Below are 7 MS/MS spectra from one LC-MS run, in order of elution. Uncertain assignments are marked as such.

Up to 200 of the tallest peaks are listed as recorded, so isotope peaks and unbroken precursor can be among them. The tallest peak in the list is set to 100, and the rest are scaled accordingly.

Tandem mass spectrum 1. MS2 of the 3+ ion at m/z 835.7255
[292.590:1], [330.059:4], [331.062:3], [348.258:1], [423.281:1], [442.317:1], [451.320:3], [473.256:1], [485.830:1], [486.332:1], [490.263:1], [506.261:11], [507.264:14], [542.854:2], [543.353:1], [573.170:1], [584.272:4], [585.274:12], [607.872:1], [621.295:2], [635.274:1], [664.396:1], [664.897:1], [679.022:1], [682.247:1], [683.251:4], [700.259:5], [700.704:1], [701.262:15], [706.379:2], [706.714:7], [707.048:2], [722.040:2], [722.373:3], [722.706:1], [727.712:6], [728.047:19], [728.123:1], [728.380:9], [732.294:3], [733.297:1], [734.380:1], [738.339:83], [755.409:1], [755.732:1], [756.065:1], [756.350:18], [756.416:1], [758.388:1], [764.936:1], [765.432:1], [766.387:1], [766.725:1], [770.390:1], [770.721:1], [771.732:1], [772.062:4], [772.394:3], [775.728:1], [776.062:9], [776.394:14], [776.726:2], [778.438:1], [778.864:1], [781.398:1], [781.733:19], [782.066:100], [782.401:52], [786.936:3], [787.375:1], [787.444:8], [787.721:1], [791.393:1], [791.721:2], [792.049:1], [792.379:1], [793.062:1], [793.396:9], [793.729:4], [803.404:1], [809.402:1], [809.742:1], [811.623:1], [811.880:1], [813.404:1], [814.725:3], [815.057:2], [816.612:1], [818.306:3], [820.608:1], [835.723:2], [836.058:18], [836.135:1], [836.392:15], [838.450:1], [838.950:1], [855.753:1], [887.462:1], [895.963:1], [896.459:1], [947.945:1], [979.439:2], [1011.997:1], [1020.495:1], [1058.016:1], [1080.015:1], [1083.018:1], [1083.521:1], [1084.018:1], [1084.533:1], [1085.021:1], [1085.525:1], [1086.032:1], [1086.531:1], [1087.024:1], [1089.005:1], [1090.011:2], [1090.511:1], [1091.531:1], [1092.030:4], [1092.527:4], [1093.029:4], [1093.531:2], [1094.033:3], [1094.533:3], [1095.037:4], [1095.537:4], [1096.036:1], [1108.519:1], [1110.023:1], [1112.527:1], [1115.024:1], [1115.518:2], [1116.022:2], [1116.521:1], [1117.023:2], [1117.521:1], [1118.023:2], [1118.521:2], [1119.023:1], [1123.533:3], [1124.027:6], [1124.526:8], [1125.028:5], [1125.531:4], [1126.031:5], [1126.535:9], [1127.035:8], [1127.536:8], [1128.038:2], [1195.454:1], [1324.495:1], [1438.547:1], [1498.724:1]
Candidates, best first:
#1 (ac)-S(ph)DFSRDM(ox)SNNENSK(tmtpro)K(tmtpro): possible, 45%
#2 (ac)-SDFS(ph)RDM(ox)SNNENSK(tmtpro)K(tmtpro): unlikely, 35%
#3 (ac)-SDFSRDM(ox)S(ph)NNENSK(tmtpro)K(tmtpro): unlikely, 10%
Too few site-determining ions to place the modification firmly.
Protein's organism: Plasmodium falciparum
Fragment assignments (top candidate): 442.317 = y2 2+; 451.320 = y1; 485.830 = y3 2+; 486.332 = y3 2+ isotope; 542.854 = y4 2+; 543.353 = y4 2+ isotope; 664.396 = y6 2+; 664.897 = y6 2+ isotope; 727.712 = y13 3+; 732.294 = b6-H3PO4; 733.297 = b6-H3PO4 isotope; 756.416 = y8-NH3 2+; 764.936 = y8 2+; 835.723 = parent 3+; 838.450 = y9 2+; 887.462 = y10-NH3 2+; 895.963 = y10 2+; 896.459 = y10 2+ isotope

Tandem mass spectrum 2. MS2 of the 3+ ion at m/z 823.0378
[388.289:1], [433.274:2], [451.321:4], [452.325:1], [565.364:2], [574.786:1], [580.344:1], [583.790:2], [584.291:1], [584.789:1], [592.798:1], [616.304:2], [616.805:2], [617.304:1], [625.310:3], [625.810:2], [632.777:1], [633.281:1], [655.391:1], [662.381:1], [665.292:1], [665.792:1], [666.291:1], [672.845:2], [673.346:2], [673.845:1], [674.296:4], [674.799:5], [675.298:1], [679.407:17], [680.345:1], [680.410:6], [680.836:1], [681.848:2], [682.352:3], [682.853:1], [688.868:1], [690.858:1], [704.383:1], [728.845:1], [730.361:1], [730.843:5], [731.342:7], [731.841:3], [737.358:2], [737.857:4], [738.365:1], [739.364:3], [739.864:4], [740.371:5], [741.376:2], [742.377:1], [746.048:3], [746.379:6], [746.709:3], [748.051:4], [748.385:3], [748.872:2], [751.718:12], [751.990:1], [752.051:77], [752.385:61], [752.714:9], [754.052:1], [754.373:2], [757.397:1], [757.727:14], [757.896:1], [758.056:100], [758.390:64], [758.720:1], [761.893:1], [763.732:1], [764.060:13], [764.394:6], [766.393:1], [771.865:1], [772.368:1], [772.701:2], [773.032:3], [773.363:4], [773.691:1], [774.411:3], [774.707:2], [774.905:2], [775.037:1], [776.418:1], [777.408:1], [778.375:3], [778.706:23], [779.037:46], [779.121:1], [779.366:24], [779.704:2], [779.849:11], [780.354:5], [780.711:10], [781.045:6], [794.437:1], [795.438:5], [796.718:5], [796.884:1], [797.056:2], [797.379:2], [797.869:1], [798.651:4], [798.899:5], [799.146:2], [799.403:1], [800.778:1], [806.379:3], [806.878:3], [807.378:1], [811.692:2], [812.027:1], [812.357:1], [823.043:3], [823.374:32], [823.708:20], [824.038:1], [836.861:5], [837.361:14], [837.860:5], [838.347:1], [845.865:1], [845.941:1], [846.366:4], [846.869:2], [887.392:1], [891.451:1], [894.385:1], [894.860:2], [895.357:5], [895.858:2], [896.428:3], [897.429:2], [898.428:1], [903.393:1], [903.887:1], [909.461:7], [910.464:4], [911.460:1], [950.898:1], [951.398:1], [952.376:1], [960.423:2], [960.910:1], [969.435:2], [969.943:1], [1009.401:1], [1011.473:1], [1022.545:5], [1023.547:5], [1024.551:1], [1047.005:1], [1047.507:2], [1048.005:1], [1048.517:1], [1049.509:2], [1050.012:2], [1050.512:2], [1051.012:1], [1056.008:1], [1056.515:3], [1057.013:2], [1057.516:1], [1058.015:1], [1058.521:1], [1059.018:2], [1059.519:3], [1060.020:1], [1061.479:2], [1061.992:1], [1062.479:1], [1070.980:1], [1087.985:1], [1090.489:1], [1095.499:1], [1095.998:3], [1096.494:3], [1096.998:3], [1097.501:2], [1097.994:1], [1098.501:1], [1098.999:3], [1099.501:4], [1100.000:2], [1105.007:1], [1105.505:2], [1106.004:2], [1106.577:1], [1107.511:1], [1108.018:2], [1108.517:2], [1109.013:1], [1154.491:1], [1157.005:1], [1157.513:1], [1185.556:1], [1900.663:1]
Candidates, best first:
#1 (tmtpro)-QFC(cam)SS(ph)NRT(ph)IDDNNK(tmtpro): likely, 70%
#2 (tmtpro)-QFC(cam)S(ph)SNRT(ph)IDDNNK(tmtpro): unlikely, 20%
Too few site-determining ions to place the modification firmly.
Protein's organism: Plasmodium falciparum
Fragment assignments (top candidate): 433.274 = b1; 451.321 = y1; 452.325 = y1 isotope; 565.364 = y2; 580.344 = b2; 583.790 = b7-H3PO4 2+; 584.291 = b7-H3PO4 2+ isotope; 584.789 = b7-H3PO4 2+ 2nd isotope; 632.777 = b7 2+; 633.281 = b7 2+ isotope; 662.381 = y3-NH3; 674.296 = b8-H3PO4 2+; 674.799 = b8-H3PO4 2+ isotope; 675.298 = b8-H3PO4 2+ 2nd isotope; 679.407 = y3; 680.410 = y3 isotope; 728.845 = y9-NH3 2+; 730.843 = b9-H3PO4 2+; 731.342 = b9-H3PO4 2+ isotope; 731.841 = b9-H3PO4 2+ 2nd isotope; 737.358 = y9 2+; 740.371 = b3; 741.376 = b3 isotope; 742.377 = b3 2nd isotope; 771.865 = y10-H3PO4 2+; 772.368 = y10-H3PO4 2+ isotope; 776.418 = y4-H2O; 777.408 = y4-NH3; 794.437 = y4; 823.043 = parent 3+; 845.865 = b11-H3PO4 2+; 891.451 = y5-H2O; 894.860 = b11 2+; 896.428 = b5-H3PO4; 897.429 = b5-H3PO4 isotope; 898.428 = b5-H3PO4 2nd isotope; 909.461 = y5; 910.464 = y5 isotope; 911.460 = y5 2nd isotope; 1009.401 = y13-NH3 2+; 1022.545 = y6; 1023.547 = y6 isotope; 1024.551 = y6 2nd isotope; 1185.556 = y7-H2O

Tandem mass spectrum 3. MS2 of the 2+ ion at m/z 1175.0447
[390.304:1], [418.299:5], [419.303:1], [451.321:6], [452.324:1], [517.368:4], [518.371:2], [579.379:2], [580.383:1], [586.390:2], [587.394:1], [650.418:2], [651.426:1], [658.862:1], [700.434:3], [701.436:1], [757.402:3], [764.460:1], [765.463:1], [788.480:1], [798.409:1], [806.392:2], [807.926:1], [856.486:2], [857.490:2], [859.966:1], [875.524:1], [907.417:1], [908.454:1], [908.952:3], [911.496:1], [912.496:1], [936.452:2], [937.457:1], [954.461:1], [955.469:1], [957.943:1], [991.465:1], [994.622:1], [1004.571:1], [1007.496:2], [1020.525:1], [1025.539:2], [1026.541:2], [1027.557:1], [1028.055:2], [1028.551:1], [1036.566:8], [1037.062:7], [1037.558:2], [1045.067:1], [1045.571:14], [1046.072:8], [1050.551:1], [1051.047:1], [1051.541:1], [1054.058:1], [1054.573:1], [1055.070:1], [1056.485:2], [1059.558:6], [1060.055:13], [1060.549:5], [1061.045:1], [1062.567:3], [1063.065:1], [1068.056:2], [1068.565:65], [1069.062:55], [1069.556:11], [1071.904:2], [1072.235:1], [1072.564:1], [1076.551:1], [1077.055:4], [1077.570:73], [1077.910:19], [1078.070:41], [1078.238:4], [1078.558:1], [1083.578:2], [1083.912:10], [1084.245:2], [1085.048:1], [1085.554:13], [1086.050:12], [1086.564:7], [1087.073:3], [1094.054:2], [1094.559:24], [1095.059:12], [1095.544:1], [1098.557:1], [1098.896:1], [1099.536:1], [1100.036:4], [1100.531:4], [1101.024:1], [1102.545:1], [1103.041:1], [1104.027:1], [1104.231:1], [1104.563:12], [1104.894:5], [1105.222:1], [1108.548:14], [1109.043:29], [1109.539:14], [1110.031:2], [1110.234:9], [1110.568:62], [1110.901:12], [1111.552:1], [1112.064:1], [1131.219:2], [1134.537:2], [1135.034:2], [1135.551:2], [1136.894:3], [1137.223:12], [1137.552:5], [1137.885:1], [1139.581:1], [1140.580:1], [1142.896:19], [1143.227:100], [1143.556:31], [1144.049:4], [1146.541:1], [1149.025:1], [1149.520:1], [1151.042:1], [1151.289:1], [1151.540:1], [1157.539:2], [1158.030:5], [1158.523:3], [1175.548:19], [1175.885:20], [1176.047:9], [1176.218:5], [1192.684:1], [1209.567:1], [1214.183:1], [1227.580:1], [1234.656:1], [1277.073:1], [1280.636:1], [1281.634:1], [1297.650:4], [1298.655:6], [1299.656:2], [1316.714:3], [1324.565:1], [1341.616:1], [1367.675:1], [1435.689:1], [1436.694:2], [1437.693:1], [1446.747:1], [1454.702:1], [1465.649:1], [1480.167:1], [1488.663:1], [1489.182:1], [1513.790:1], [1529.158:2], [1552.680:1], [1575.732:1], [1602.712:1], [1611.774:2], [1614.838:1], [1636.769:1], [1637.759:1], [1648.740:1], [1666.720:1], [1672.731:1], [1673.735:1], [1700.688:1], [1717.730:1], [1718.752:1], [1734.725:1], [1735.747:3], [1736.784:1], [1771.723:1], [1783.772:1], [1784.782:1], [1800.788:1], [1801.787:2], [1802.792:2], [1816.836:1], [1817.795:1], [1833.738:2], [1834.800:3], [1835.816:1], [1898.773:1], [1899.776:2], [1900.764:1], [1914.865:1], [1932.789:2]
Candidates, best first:
#1 (tmtpro)-IVS(ph)NSS(ph)GTNNM(ox)NAQK(tmtpro): possible, 40%
#2 (tmtpro)-IVS(ph)NS(ph)SGTNNM(ox)NAQK(tmtpro): unlikely, 35%
#3 (tmtpro)-IVSNS(ph)S(ph)GTNNM(ox)NAQK(tmtpro): unlikely, 15%
Too few site-determining ions to place the modification firmly.
Protein's organism: Plasmodium falciparum
Fragment assignments (top candidate): 390.304 = a1; 418.299 = b1; 419.303 = b1 isotope; 451.321 = y1; 452.324 = y1 isotope; 517.368 = b2; 518.371 = b2 isotope; 579.379 = y2; 580.383 = y2 isotope; 586.390 = b3-H3PO4; 587.394 = b3-H3PO4 isotope; 650.418 = y3; 651.426 = y3 isotope; 700.434 = b4-H3PO4; 701.436 = b4-H3PO4 isotope; 764.460 = y4; 765.463 = y4 isotope; 798.409 = b4; 911.496 = y5; 954.461 = b6-H3PO4; 955.469 = b6-H3PO4 isotope; 1025.539 = y6; 1026.541 = y6 isotope; 1139.581 = y7; 1140.580 = y7 isotope; 1280.636 = y9-NH3; 1281.634 = y9-NH3 isotope; 1297.650 = y9; 1298.655 = y9 isotope; 1299.656 = y9 2nd isotope; 1324.565 = b9; 1672.731 = b13-H3PO4; 1673.735 = b13-H3PO4 isotope; 1800.788 = b14-H3PO4; 1898.773 = b14

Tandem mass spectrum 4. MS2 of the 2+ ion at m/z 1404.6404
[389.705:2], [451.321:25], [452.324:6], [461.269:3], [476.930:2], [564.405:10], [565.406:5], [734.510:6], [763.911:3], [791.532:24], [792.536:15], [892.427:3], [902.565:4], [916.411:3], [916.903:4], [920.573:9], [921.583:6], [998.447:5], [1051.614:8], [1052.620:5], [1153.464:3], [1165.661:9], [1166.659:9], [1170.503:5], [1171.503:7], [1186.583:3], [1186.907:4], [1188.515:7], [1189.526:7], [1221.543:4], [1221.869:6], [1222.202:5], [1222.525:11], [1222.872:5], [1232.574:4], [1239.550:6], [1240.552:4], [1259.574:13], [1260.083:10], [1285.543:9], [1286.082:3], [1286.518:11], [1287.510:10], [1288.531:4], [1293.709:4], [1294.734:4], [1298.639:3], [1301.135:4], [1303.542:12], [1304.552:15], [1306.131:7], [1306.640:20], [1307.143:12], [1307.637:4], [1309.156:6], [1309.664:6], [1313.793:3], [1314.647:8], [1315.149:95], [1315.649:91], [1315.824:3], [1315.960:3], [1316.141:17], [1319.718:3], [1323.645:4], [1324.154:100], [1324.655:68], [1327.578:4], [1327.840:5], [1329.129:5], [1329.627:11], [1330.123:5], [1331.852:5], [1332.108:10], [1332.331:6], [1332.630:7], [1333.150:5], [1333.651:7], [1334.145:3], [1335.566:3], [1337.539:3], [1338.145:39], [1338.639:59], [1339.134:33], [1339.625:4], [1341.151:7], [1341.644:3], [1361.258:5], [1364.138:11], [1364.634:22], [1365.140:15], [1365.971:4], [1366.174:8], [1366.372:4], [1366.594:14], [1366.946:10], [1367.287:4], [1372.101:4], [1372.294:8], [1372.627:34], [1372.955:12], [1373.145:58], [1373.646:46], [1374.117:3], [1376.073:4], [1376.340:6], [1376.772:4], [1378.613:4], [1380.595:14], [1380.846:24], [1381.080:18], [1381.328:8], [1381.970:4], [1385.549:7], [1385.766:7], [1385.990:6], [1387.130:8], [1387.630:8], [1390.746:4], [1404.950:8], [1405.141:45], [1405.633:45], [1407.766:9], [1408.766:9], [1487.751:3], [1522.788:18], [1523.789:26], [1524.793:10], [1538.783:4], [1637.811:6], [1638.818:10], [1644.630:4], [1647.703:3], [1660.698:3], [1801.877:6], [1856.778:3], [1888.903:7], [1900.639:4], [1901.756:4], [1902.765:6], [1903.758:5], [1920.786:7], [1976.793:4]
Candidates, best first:
#1 (tmtpro)-SS(ph)TNM(ox)SYDDNQNMEGGLLK(tmtpro): unlikely, 30%
#2 (tmtpro)-S(ph)STNM(ox)SYDDNQNMEGGLLK(tmtpro): unlikely, 25%
#3 (tmtpro)-SSTNM(ox)S(ph)YDDNQNMEGGLLK(tmtpro): unlikely, 20%
#4 (tmtpro)-SST(ph)NM(ox)SYDDNQNMEGGLLK(tmtpro): unlikely, 20%
Too few site-determining ions to place the modification firmly.
Protein's organism: Plasmodium falciparum
Fragment assignments (top candidate): 451.321 = y1; 452.324 = y1 isotope; 461.269 = b2-H3PO4; 564.405 = y2; 565.406 = y2 isotope; 734.510 = y4; 791.532 = y5; 792.536 = y5 isotope; 892.427 = y13-NH3 2+; 902.565 = y6-H2O; 920.573 = y6; 921.583 = y6 isotope; 1051.614 = y7; 1052.620 = y7 isotope; 1153.464 = b7-H2O; 1165.661 = y8; 1166.659 = y8 isotope; 1188.515 = b8-H3PO4; 1189.526 = b8-H3PO4 isotope; 1293.709 = y9; 1303.542 = b9-H3PO4; 1304.552 = b9-H3PO4 isotope; 1390.746 = y10-NH3; 1407.766 = y10; 1408.766 = y10 isotope; 1522.788 = y11; 1523.789 = y11 isotope; 1524.793 = y11 2nd isotope; 1637.811 = y12; 1638.818 = y12 isotope; 1976.793 = b15-H3PO4

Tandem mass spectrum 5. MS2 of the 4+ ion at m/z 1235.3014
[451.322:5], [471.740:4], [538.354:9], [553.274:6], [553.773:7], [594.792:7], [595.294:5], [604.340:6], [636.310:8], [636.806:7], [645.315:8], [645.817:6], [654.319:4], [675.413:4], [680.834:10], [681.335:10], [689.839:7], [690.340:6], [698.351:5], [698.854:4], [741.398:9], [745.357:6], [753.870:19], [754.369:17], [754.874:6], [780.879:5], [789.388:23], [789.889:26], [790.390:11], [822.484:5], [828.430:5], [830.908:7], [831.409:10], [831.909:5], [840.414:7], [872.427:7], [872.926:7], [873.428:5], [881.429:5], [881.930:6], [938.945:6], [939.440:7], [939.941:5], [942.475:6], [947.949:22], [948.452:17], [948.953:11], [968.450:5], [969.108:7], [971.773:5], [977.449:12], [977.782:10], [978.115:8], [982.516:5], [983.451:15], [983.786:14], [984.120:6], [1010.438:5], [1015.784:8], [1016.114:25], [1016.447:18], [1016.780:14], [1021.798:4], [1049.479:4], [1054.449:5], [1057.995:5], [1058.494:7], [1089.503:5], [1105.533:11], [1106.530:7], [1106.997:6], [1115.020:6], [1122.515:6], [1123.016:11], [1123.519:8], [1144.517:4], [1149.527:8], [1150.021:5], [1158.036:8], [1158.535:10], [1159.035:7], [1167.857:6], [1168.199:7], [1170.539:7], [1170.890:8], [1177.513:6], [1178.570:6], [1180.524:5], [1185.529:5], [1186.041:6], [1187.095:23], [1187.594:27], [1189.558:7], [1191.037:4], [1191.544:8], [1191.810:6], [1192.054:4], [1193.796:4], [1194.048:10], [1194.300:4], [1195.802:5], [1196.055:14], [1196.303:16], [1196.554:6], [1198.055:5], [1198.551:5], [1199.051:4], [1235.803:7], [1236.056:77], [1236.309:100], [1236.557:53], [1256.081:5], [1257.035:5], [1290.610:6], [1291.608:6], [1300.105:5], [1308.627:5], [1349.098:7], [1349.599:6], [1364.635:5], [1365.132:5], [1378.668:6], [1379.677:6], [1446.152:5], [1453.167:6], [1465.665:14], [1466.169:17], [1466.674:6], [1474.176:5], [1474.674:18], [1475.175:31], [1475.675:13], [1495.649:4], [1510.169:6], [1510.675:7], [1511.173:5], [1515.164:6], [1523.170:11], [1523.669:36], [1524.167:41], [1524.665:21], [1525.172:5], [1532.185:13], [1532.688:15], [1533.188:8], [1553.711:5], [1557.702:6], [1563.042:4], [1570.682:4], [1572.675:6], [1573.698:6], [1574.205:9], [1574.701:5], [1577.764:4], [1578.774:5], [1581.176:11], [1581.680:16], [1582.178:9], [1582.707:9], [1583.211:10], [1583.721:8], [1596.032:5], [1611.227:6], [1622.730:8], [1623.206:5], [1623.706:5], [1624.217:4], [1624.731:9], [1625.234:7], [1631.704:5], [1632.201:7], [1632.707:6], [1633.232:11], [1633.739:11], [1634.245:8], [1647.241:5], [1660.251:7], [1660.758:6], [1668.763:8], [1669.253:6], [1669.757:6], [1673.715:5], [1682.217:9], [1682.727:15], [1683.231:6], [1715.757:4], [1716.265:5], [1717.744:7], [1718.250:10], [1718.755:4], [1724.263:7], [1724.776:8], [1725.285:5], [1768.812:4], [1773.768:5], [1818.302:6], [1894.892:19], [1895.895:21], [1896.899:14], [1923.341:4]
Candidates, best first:
#1 (tmtpro)-NANHSNYTTAQAT(ph)TNGYEAIGENTFEHGTSFENC(cam)FHSK(tmtpro): unlikely, 30%
#2 (tmtpro)-NANHSNYTTAQATTNGY(ph)EAIGENTFEHGTSFENC(cam)FHSK(tmtpro): unlikely, 15%
#3 (tmtpro)-NANHSNYTTAQATT(ph)NGYEAIGENTFEHGTSFENC(cam)FHSK(tmtpro): unlikely, 15%
#4 (tmtpro)-NANHSNYTTAQATTNGYEAIGENT(ph)FEHGTSFENC(cam)FHSK(tmtpro): unlikely, 10%
Too few site-determining ions to place the modification firmly.
Fragment assignments (top candidate): 451.322 = y1; 471.740 = b6 2+; 538.354 = y2; 553.274 = b7 2+; 553.773 = b7 2+ isotope; 594.792 = b8-H2O 2+; 595.294 = b8-H2O 2+ isotope; 604.340 = b3; 645.315 = b9-H2O 2+; 645.817 = b9-H2O 2+ isotope; 654.319 = b9 2+; 675.413 = y3; 680.834 = b10-H2O 2+; 681.335 = b10-H2O 2+ isotope; 689.839 = b10 2+; 690.340 = b10 2+ isotope; 741.398 = b4; 745.357 = b11-NH3 2+; 753.870 = b11 2+; 754.369 = b11 2+ isotope; 754.874 = b11 2+ 2nd isotope; 780.879 = y10 2+; 789.388 = b12 2+; 789.889 = b12 2+ isotope; 790.390 = b12 2+ 2nd isotope; 822.484 = y4; 828.430 = b5; 830.908 = b13-H3PO4 2+; 831.409 = b13-H3PO4 2+ isotope; 831.909 = b13-H3PO4 2+ 2nd isotope; 881.429 = b14-H3PO4 2+; 881.930 = b14-H3PO4 2+ isotope; 942.475 = b6; 982.516 = y5; 1057.995 = y15-NH3 2+; 1058.494 = y15-NH3 2+ isotope; 1105.533 = b7; 1106.530 = b7 isotope; 1189.558 = b8-NH3; 1290.610 = b9-NH3; 1291.608 = b9-NH3 isotope; 1300.105 = y20-NH3 2+; 1364.635 = y21-NH3 2+; 1365.132 = y21-NH3 2+ isotope; 1378.668 = b10; 1379.677 = b10 isotope; 1474.176 = y23-H2O 2+; 1474.674 = y23-NH3 2+; 1475.175 = y23-NH3 2+ isotope; 1475.675 = y23-NH3 2+ 2nd isotope; 1577.764 = b12; 1578.774 = b12 isotope

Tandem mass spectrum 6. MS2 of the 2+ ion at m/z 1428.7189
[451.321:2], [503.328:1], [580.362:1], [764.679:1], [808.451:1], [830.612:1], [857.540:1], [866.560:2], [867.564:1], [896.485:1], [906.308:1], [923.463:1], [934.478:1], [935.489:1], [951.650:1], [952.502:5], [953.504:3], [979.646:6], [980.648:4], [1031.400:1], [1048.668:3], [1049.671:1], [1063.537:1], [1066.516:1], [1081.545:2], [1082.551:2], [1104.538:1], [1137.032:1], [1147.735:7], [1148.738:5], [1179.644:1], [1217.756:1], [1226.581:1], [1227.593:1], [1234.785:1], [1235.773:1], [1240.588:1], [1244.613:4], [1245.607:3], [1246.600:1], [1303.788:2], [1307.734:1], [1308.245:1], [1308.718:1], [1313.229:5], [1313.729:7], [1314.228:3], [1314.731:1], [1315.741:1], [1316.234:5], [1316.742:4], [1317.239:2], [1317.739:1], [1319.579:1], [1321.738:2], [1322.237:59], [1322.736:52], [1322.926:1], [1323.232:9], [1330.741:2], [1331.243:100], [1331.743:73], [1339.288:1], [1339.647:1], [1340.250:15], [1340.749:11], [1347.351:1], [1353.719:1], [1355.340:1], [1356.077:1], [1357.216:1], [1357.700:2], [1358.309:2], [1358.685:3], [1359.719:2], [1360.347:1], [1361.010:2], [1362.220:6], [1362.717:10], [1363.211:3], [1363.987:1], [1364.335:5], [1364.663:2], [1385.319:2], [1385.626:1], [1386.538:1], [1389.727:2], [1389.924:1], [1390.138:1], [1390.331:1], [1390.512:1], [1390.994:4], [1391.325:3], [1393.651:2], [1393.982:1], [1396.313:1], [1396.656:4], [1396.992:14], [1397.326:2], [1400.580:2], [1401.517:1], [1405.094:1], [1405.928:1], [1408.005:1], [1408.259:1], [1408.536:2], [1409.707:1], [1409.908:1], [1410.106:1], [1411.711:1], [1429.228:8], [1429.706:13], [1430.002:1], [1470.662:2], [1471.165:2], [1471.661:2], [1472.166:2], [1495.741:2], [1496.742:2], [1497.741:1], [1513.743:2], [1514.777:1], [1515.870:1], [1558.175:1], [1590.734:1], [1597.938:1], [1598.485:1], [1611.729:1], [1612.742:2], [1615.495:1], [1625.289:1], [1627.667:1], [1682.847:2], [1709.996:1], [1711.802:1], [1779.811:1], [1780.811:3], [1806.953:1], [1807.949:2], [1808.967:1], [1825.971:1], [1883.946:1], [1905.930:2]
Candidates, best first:
#1 (tmtpro)-EK(tmtpro)LS(ph)VSS(ph)IYEGSNNEK(tmtpro): possible, 55%
#2 (tmtpro)-EK(tmtpro)LS(ph)VS(ph)SIYEGSNNEK(tmtpro): unlikely, 35%
Too few site-determining ions to place the modification firmly.
Protein's organism: Plasmodium falciparum
Fragment assignments (top candidate): 451.321 = y1; 580.362 = y2; 808.451 = y4; 866.560 = b2; 867.564 = b2 isotope; 951.650 = a3; 952.502 = y6; 953.504 = y6 isotope; 979.646 = b3; 980.648 = b3 isotope; 1048.668 = b4-H3PO4; 1049.671 = b4-H3PO4 isotope; 1063.537 = y7-H2O; 1081.545 = y7; 1082.551 = y7 isotope; 1147.735 = b5-H3PO4; 1148.738 = b5-H3PO4 isotope; 1227.593 = y8-NH3; 1244.613 = y8; 1245.607 = y8 isotope; 1246.600 = y8 2nd isotope; 1357.700 = y9; 1513.743 = y11-H3PO4; 1611.729 = y11; 1612.742 = y11 isotope; 1779.811 = y13-H3PO4; 1806.953 = b10-H3PO4; 1807.949 = b10-H3PO4 isotope; 1808.967 = b10-H3PO4 2nd isotope

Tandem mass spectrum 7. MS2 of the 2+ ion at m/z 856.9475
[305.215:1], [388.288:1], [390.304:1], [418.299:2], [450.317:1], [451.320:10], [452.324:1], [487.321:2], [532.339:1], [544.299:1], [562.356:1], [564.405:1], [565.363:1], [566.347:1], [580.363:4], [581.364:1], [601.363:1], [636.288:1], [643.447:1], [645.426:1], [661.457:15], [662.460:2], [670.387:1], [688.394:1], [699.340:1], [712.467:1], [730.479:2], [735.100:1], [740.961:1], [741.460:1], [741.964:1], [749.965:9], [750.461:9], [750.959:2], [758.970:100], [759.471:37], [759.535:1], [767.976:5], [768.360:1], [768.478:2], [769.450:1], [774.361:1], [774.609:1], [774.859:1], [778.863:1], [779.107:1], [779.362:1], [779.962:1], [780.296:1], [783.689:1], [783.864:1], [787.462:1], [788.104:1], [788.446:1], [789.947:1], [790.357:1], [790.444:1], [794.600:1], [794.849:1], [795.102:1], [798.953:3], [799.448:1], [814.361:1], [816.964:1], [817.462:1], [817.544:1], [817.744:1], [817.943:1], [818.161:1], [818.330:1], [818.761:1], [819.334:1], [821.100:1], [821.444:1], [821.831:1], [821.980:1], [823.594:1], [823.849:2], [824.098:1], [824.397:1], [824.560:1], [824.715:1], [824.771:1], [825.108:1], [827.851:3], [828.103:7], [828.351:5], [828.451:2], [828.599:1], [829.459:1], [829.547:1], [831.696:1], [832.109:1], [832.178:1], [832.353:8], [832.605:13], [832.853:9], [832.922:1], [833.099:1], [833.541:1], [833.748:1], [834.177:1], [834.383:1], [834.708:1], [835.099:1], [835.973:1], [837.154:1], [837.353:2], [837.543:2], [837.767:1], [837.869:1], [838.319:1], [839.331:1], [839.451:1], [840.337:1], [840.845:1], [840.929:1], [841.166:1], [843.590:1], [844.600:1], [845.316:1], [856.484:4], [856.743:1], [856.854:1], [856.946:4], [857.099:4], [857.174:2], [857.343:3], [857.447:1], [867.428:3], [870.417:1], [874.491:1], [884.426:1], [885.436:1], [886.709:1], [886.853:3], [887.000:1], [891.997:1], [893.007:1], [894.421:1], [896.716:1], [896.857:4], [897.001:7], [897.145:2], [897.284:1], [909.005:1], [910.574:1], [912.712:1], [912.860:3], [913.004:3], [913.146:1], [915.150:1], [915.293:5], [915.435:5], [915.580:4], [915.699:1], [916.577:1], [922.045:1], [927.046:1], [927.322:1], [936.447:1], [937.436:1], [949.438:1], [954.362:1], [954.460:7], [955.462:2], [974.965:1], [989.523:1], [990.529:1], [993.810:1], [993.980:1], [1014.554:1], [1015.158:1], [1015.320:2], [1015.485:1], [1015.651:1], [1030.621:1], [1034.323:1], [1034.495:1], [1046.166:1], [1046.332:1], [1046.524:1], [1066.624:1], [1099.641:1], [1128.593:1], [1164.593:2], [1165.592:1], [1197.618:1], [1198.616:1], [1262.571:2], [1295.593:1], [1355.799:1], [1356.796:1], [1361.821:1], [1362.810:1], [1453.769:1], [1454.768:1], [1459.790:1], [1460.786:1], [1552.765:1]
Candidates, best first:
#1 (tmtpro)-IS(ph)NSVS(ph)PLK(tmtpro): confident, 98%
Modified residues: a TMTpro tag on the N-terminus, phosphorylation on S2, phosphorylation on S6 and a TMTpro tag on K9
Backbone bonds with an ion: 7 of 8
Protein's organism: Plasmodium falciparum
Fragment assignments: 305.215 = tag ion; 390.304 = a1; 418.299 = b1; 451.320 = y1; 452.324 = y1 isotope; 487.321 = b2-H3PO4; 564.405 = y2; 601.363 = b3-H3PO4; 643.447 = y3-H2O; 661.457 = y3; 662.460 = y3 isotope; 688.394 = b4-H3PO4; 699.340 = b3; 730.479 = y4-H3PO4; 768.360 = b4-H2O; 787.462 = b5-H3PO4; 828.451 = y4; 829.459 = y4 isotope; 829.547 = y5-H3PO4; 856.946 = parent 2+; 867.428 = b5-H2O; 954.460 = b6-H3PO4; 955.462 = b6-H3PO4 isotope; 1014.554 = y6; 1030.621 = y7-H3PO4; 1128.593 = y7; 1164.593 = b8-H3PO4; 1165.592 = b8-H3PO4 isotope; 1197.618 = y8-H3PO4; 1198.616 = y8-H3PO4 isotope; 1262.571 = b8; 1295.593 = y8

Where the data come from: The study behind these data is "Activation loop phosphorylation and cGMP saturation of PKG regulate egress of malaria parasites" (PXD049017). Taxon: Plasmodium falciparum 3D7. Digestion of the proteins employed trypsin. How were the spectra acquired? On Orbitrap Eclipse, using CID.